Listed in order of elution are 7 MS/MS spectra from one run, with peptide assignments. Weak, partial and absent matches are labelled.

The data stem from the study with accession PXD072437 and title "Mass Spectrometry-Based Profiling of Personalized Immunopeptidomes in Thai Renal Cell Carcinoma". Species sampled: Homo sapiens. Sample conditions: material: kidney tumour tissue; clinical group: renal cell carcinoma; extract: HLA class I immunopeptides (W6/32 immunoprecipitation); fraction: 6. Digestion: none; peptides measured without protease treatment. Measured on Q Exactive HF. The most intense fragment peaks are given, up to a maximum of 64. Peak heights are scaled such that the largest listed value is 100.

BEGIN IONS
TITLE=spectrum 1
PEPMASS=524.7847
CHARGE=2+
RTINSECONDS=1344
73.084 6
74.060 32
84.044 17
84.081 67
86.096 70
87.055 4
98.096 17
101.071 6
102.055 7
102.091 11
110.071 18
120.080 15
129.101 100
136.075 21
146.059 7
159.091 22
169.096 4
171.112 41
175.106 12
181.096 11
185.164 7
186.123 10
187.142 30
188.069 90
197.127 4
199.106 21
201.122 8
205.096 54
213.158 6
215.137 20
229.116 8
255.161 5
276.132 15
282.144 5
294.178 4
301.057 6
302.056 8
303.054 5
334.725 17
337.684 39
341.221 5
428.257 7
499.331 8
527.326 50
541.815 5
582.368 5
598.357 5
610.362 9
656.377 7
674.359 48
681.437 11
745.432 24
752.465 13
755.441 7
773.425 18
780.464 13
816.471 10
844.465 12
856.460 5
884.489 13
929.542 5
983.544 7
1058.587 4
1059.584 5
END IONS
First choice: RAVTVM(ox)VAW
Estimated confidence: firm
Mass error: +1.2 ppm; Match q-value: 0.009; Source protein: E3 ubiquitin-protein ligase MARCHF6 (MARCHF6, O60337); Residues the ladder does not order: R1-T4
Fragment ions: {"immonium T": 74.06, "immonium W": 159.09, "y1": 205.10, "b5-H2O++": 255.16, "y2": 276.13, "b6++": 337.68, "b4": 428.26, "a5": 499.33, "b5": 527.33, "b6-CH4SO": 610.36, "b6": 674.36, "a7": 745.43, "b7": 773.43, "b8-CH4SO": 780.46, "a8": 816.47, "b8": 844.47}

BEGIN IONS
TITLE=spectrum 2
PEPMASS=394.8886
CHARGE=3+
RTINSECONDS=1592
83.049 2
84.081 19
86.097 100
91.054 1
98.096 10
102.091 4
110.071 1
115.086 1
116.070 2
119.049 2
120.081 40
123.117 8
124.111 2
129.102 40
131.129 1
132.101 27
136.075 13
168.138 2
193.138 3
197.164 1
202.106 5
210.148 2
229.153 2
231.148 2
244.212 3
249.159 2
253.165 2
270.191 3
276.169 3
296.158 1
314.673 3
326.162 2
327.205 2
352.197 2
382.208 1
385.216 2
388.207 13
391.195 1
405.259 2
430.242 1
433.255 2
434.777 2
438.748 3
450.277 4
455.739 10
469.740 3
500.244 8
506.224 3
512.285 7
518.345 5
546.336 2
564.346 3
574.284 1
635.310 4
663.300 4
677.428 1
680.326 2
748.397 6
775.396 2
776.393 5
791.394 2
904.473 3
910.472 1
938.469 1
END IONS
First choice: FKDDIRYLL
Estimated confidence: firm
Mass error: -0.4 ppm; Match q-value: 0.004; Source protein: SUMO-activating enzyme subunit 2 (UBA2, Q9UBT2); Residues the ladder does not order: F1-K2
Fragment ions: {"immonium K-NH3": 84.08, "immonium L/I": 86.10, "immonium F": 120.08, "y1": 132.10, "immonium Y": 136.08, "int IR": 270.19, "b2": 276.17, "int DIR": 385.22, "b6++": 388.21, "b3": 391.20, "int IRY": 433.26, "b7++": 469.74, "int DDIR": 500.24, "b4": 506.22, "y4-H2O": 546.34, "y4": 564.35, "y5": 677.43, "b6": 775.40, "a7": 910.47, "b7": 938.47}

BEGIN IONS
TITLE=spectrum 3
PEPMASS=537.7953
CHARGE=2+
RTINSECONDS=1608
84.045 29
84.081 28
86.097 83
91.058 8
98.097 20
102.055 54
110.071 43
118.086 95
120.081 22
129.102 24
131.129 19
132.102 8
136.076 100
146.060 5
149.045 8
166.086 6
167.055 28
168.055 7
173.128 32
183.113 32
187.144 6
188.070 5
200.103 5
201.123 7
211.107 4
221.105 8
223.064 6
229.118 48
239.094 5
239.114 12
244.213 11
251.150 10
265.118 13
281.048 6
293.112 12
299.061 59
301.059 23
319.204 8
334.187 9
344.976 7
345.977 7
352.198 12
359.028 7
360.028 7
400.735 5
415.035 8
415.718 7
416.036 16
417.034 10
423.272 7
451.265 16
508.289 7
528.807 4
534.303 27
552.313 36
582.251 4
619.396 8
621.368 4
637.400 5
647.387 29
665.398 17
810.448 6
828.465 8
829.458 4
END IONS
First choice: SLLHTIYEV
Estimated confidence: good
Mass error: +0.3 ppm; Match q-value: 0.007; Source protein: Protein naked cuticle homolog 1 (NKD1, Q969G9); Residues the ladder does not order: S1-L2, L3-H4
Fragment ions: {"immonium E-H2O": 84.05, "immonium L/I": 86.10, "immonium E": 102.06, "immonium H": 110.07, "y1": 118.09, "immonium Y": 136.08, "a2": 173.13, "b2-H2O": 183.11, "b2": 201.12, "int HT-H2O": 221.11, "y2-H2O": 229.12, "int HT": 239.11, "int LH": 251.15, "int YE-CO": 265.12, "int YE": 293.11, "int LHT-H2O": 334.19, "int LHT": 352.20, "a4": 423.27, "b4": 451.27, "b5-H2O": 534.30, "b5": 552.31, "a6": 637.40, "b6-H2O": 647.39, "b6": 665.40, "b7-H2O": 810.45, "b7": 828.47}

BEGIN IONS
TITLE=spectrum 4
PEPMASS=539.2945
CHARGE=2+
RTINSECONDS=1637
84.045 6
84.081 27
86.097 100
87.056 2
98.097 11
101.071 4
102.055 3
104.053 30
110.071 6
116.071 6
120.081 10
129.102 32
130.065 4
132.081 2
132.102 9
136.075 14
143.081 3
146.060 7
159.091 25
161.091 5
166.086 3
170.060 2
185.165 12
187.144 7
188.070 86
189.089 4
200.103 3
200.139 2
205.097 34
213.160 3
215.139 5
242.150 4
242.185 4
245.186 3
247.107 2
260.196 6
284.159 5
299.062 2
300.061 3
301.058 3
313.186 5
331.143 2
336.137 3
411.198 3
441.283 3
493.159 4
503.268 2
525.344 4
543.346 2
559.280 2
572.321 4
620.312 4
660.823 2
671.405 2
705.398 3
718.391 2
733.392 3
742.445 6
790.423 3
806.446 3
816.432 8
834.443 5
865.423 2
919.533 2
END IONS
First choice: STIKIQAMW
Estimated confidence: fair
Fragment ions: {"immonium Q-NH3": 84.05, "immonium K-NH3": 84.08, "immonium L/I": 86.10, "immonium Q": 101.07, "immonium M": 104.05, "immonium W": 159.09, "a2": 161.09, "b2": 189.09, "y1": 205.10, "b3-H2O": 284.16, "int IQA": 313.19, "int QAM": 331.14, "y2": 336.14, "int KIQA": 441.28, "b5-H2O": 525.34, "b5": 543.35, "b6": 671.41, "b7": 742.45}

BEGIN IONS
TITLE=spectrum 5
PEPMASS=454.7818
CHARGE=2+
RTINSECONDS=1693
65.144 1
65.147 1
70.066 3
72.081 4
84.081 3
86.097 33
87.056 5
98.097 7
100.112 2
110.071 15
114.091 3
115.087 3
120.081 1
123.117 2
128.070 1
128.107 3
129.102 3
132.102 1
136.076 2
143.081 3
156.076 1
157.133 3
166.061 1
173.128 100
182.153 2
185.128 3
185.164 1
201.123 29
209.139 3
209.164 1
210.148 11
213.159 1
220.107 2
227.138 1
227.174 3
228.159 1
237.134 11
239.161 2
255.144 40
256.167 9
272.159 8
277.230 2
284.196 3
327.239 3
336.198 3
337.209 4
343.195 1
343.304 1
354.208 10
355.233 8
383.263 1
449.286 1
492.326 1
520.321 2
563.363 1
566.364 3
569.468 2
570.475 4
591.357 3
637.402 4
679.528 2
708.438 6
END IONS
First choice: SLAALVVHV
Estimated confidence: good
Mass error: -0.1 ppm; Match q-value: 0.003; Source protein: Protocadherin Fat 2 (FAT2, Q9NYQ8); Residues the ladder does not order: S1-L2, L5-V6, H8-V9
Fragment ions: {"immonium V": 72.08, "immonium L/I": 86.10, "immonium H": 110.07, "int AA-CO": 115.09, "int AA": 143.08, "int LA-CO": 157.13, "a2": 173.13, "int LA": 185.13, "int LV-CO": 185.16, "b2": 201.12, "int LV": 213.16, "y2-H2O": 237.13, "y2": 255.14, "b3": 272.16, "int ALV": 284.20, "b4": 343.20, "y3": 354.21, "int AALV": 355.23, "int ALVV": 383.26, "int LVVH": 449.29, "y5": 566.36, "y6": 637.40, "y7": 708.44}

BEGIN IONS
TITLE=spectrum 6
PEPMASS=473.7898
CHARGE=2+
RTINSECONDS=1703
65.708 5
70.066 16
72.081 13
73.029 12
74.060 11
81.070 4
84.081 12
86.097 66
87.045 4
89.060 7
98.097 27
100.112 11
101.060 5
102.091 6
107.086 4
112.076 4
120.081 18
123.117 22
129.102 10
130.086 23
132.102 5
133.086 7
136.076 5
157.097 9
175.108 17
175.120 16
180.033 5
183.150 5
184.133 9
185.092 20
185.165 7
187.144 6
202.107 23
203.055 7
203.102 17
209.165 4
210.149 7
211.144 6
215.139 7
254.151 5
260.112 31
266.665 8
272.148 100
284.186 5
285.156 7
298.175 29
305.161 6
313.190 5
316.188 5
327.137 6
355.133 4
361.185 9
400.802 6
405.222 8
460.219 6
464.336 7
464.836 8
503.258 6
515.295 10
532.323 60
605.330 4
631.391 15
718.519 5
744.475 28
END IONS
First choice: TTLVPLFR
Estimated confidence: fair
Fragment ions: {"immonium P": 70.07, "immonium V": 72.08, "a1": 74.06, "immonium L/I": 86.10, "immonium F": 120.08, "a2": 175.11, "y1": 175.12, "int PL-CO": 183.15, "b2-H2O": 185.09, "int TL-CO": 187.14, "b2": 203.10, "int PL": 211.14, "int TL": 215.14, "y4++": 266.67, "b3-H2O": 298.18, "y2-NH3": 305.16, "b3": 316.19, "y4-NH3": 515.30, "y4": 532.32, "y5": 631.39, "y6": 744.48}

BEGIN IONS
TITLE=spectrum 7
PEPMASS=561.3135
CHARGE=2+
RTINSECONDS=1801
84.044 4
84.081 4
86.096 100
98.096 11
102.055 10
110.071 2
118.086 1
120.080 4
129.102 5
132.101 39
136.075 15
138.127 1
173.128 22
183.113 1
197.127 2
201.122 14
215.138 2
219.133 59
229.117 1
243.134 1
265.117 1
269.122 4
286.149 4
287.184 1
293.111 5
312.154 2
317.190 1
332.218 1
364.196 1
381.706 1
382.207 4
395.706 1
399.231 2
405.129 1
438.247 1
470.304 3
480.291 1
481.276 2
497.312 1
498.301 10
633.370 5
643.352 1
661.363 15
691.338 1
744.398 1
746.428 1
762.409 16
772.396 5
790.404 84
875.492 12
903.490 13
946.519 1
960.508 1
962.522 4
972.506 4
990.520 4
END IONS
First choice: ERLVYEISL
Estimated confidence: firm
Mass error: -0.3 ppm; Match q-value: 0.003; Source protein: Amine oxidase [copper-containing] 3 (AOC3, Q16853); Residues the ladder does not order: E1-R2
Fragment ions: {"immonium E-H2O": 84.04, "immonium L/I": 86.10, "a1": 102.06, "y1": 132.10, "immonium Y": 136.08, "y2-H2O": 201.12, "int EI-CO": 215.14, "y2": 219.13, "int EI": 243.13, "int YE-CO": 265.12, "b2-NH3": 269.12, "b2": 286.15, "int YE": 293.11, "y3": 332.22, "b3-NH3": 382.21, "b6++": 395.71, "b3": 399.23, "a4": 470.30, "b4-H2O": 480.29, "b4-NH3": 481.28, "b4": 498.30, "a5": 633.37, "b5-H2O": 643.35, "b5": 661.36, "a6": 762.41, "b6-H2O": 772.40, "b6": 790.40, "a7": 875.49, "b7": 903.49, "a8": 962.52, "b8-H2O": 972.51, "b8": 990.52}